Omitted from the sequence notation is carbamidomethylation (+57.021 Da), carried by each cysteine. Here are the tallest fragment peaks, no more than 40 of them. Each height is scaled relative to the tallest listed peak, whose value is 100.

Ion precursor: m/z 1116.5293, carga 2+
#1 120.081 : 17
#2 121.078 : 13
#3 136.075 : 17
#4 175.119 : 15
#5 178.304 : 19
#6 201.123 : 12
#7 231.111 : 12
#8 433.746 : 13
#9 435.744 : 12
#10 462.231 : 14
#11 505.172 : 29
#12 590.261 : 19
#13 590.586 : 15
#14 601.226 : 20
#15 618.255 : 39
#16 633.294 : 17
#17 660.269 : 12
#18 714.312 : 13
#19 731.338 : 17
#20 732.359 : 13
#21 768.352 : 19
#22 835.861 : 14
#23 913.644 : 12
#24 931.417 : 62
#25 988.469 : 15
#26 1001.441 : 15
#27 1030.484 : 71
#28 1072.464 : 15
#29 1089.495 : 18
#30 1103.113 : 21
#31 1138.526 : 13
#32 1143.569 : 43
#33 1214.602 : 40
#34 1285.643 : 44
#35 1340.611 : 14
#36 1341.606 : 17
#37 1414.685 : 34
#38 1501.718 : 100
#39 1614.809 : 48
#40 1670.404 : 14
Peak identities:
175.119  y1
768.352  y6
931.417  y7
1030.484  y8
1143.569  y9
1214.602  y10
1285.643  y11
1414.685  y12
1501.718  y13
1614.809  y14
505.172  b4
618.255  b5
731.338  b6
1089.495  b10
601.226  b5-NH3
714.312  b6-NH3
1072.464  b10-NH3
590.261  a5
201.123  internal-LS
120.081  imm(F)
136.075  imm(Y)
Likeliest peptide: DQM(+15.99)NLLSEAAIVYTSEFER
ID confidence: secure
Alternatives: n/a
Modified residues: oxidation on M3; Matched intensity: 72%

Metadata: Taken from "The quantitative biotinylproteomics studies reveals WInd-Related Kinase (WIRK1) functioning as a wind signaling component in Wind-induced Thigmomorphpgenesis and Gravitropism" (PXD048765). Origin (species): Arabidopsis thaliana. The sample: material: aerial parts; treatment: wind 4 m/s for 5 min; genotype: MKK1-TurboID transgenic. What were the spectra measured on? Orbitrap Fusion Lumos.